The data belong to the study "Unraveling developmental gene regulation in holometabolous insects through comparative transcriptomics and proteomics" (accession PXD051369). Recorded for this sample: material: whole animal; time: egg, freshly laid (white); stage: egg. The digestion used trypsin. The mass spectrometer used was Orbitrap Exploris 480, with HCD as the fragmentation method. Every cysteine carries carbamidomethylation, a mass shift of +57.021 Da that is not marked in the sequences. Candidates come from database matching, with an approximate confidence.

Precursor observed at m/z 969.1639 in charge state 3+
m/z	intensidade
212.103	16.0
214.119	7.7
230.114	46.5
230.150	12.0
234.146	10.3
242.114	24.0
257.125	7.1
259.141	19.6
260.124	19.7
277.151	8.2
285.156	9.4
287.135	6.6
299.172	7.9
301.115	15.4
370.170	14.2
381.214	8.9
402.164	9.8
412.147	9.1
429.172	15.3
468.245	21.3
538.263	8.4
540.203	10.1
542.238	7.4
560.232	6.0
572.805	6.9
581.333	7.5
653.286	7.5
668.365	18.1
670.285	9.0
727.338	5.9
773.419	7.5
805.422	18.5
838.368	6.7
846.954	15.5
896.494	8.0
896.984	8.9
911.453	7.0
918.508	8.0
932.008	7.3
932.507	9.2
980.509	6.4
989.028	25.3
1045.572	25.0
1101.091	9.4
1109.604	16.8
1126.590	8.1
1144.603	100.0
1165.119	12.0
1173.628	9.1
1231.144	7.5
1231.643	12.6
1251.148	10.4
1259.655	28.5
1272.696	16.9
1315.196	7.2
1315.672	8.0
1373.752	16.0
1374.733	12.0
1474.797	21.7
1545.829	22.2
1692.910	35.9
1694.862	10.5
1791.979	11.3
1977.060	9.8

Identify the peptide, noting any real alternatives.
1. SATQGN[+0.9840]QQINAVFATTKPEIHSLSFSK, 99%

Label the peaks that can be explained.
| m/z | ion |
|---|---|
| 212.103 | int. TQ-H2O |
| 230.114 | int. TQ |
| 230.150 | int. TK |
| 234.146 | y2 |
| 242.114 | b3-H2O |
| 257.125 | int. QQ |
| 260.124 | b3 |
| 285.156 | int. NAV |
| 287.135 | int. TQG |
| 299.172 | int. INA |
| 301.115 | int. QGN[+0.9840] |
| 370.170 | b4-H2O |
| 381.214 | y3 |
| 402.164 | int. TQGN[+0.9840] |
| 429.172 | int. QGN[+0.9840]Q |
| 468.245 | y4 |
| 560.232 | b6 |
| 572.805 | y10(2+) |
| 581.333 | y5 |
| 668.365 | y6 |
| 670.285 | b7-H2O |
| 773.419 | y14(2+) |
| 805.422 | y7 |
| 846.954 | y15(2+) |
| 896.494 | y16(2+) |
| 918.508 | y8 |
| 932.008 | y17(2+) |
| 932.507 | y17(2+)+i |
| 980.509 | y18-NH3(2+) |
| 989.028 | y18(2+) |
| 1045.572 | y19(2+) |
| 1101.091 | y20-NH3(2+) |
| 1109.604 | y20(2+) |
| 1126.590 | y10-H2O |
| 1144.603 | y10 |
| 1165.119 | y21-NH3(2+) |
| 1173.628 | y21(2+) |
| 1231.144 | y22(2+) |
| 1231.643 | y22(2+)+i |
| 1251.148 | y23-NH3(2+) |
| 1259.655 | y23(2+) |
| 1272.696 | y11 |
| 1373.752 | y12 |
| 1474.797 | y13 |
| 1545.829 | y14 |
| 1692.910 | y15 |
| 1791.979 | y16 |
| 1977.060 | y18 |

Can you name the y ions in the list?
y2, y3, y4, y5, y6, y7, y8, y10, y11, y12, y13, y14, y15, y16, y17, y18, y19, y20, y21, y22 and y23.

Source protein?
Vitellogenin (VG, Q27309), residues 1242 to 1268 (not unique: other genes encoding it, 1).